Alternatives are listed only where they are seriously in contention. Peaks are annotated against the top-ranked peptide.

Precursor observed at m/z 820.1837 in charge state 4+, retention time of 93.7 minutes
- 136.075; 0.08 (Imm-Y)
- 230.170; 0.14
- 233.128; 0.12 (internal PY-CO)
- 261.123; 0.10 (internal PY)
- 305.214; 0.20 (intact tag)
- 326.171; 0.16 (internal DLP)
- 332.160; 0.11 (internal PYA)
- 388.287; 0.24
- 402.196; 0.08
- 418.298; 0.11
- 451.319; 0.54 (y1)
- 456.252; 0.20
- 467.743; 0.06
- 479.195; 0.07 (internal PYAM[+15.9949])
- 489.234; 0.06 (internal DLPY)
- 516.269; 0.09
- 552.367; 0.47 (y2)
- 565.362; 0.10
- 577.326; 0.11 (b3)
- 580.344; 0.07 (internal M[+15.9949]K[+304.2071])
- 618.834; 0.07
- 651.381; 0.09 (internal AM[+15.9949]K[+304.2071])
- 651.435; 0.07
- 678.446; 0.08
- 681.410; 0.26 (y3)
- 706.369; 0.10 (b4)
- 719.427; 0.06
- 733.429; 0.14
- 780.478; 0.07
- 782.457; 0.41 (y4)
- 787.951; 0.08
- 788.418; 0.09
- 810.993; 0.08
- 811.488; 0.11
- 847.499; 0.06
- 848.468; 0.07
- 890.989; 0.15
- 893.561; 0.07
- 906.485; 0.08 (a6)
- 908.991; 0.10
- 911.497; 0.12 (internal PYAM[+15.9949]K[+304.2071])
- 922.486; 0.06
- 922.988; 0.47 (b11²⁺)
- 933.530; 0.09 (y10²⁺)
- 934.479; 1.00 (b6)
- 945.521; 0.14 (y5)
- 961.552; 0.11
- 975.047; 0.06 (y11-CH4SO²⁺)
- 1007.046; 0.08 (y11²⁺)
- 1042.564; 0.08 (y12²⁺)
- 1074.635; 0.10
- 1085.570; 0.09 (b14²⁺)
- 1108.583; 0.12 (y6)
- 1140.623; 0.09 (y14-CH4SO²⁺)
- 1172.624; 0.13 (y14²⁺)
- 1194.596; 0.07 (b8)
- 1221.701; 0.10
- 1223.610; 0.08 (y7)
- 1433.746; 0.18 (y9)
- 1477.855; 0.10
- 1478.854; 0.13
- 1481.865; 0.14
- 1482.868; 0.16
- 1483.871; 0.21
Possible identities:
- [+304.2071]-NGTEDLPYAM[+15.9949]K[+304.2071]PIDYYTETK[+304.2071] | 0.99
Modified residues: a TMTpro tag on the N-terminus, oxidation on M10, a TMTpro tag on K11 and a TMTpro tag on K20; Theoretical neutral mass: 3276.7046 Da; Cleavages seen: 14 of 19; Order not shown by the fragments: N1-T3, D5-L6, P7-Y8, P12-I13

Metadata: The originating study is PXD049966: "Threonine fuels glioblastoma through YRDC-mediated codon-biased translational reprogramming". Taxon: Homo sapiens. Proteins were proteolysed with trypsin. Spectra were acquired by HCD fragmentation; the instrument was Orbitrap Fusion Lumos.